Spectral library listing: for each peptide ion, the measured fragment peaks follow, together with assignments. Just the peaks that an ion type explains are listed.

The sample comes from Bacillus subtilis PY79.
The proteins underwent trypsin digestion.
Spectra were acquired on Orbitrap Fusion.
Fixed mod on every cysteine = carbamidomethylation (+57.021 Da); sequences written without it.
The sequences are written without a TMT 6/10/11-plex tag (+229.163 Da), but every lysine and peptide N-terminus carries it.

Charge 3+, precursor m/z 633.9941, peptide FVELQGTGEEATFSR
101.0713 <5%> <imm. Q>;
102.0553 <5%> <imm. E>;
120.0815 <5%> <imm. F>;
141.0659 <3%> <GT-H2O internal>;
159.0770 <4%> <GT internal>;
175.1195 <10%> <y1>;
187.0720 <6%> <GE internal>;
230.1710 <17%> <whole tag>;
245.1254 <4%> <y2-NH3>;
262.1520 <4%> <y2>;
349.2452 <4%> <a1>;
377.2402 <17%> <b1>;
392.1946 <4%> <y3-NH3>;
409.2213 <7%> <y3>;
448.3140 <6%> <a2>;
476.3090 <26%> <b2>;
510.2692 <12%> <y4>;
577.3572 <11%> <a3>;
581.3066 <22%> <y5>;
605.3521 <100%> <b3>;
690.4415 <6%> <a4>;
692.3387 <5%> <y6-H2O>;
700.4260 <4%> <b4-H2O>;
710.3497 <23%> <y6>;
718.4369 <33%> <b4>;
818.4998 <3%> <a5>;
839.3928 <10%> <y7>;
846.4955 <14%> <b5>;
878.4036 <4%> <y8-H2O>;
896.4141 <25%> <y8>;
903.5168 <9%> <b6>;
997.4627 <7%> <y9>;
1036.4727 <9%> <y10-H2O>;
1054.4829 <23%> <y10>;
1164.5304 <3%> <y11-H2O>
How sure: 99%

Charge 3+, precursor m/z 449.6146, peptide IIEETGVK
102.0553 <12%> <imm. E>;
159.0768 <2%> <TG internal>;
230.1709 <35%> <whole tag>;
315.2605 <16%> <a1>;
343.2554 <43%> <b1>;
359.2506 <2%> <y1-NH3>;
376.2769 <100%> <y1>;
428.3450 <5%> <a2>;
456.3400 <47%> <b2>;
475.3458 <28%> <y2>;
532.3676 <39%> <y3>;
557.3878 <11%> <a3>;
585.3830 <63%> <b3>;
633.4153 <8%> <y4>;
686.4307 <14%> <a4>;
696.4153 <2%> <b4-H2O>;
714.4258 <32%> <b4>;
744.4453 <2%> <y5-H2O>;
787.4781 <3%> <a5>;
797.4631 <4%> <b5-H2O>;
815.4736 <7%> <b5>;
854.4847 <6%> <b6-H2O>;
872.4952 <11%> <b6>
How sure: 99%

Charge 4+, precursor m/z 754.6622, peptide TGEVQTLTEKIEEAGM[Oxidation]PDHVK
110.0716 <33%> <imm. H>;
213.0877 <7%> <PD internal>;
230.1709 <58%> <whole tag>;
331.2190 <9%> <b1>;
350.1473 <9%> <PDH internal>;
376.2771 <100%> <y1>;
475.3460 <80%> <y2>;
517.2841 <50%> <b3>;
588.3578 <17%> <a4>;
612.4056 <98%> <y3>;
616.3531 <38%> <b4>;
701.4423 <7%> <LTEK internal>;
727.4332 <24%> <y4>;
744.4123 <36%> <b5>;
806.4742 <17%> <y5-H2O>;
824.4857 <75%> <y5>;
827.4493 <26%> <b6-H2O>;
845.4599 <37%> <b6>;
907.5286 <7%> <y6-CH4SO>;
958.5430 <12%> <b7>;
964.5464 <9%> <y7-CH4SO>;
1035.5824 <7%> <y8-CH4SO>;
1059.5918 <11%> <b8>;
1087.5875 <7%> <b16-H2O++>;
1188.6357 <13%> <b9>;
1517.8988 <14%> <a10>;
1545.8951 <48%> <b10>;
1630.9829 <12%> <a11>;
1658.9716 <26%> <b11>;
1760.0215 <10%> <a12>;
1788.0216 <41%> <b12>;
1889.0684 <23%> <a13>;
1917.0631 <76%> <b13>;
1971.0638 <8%> <b14-NH3>;
1988.1014 <43%> <b14>;
1994.1007 <10%> <y14-CH4SO>;
2027.1074 <13%> <b15-H2O>;
2045.1232 <100%> <b15>;
2128.1619 <33%> <b16-CH4SO>;
2192.1602 <7%> <b16>;
2208.2217 <10%> <y16-CH4SO>;
2340.2380 <33%> <b18-CH4SO>
How sure: 99%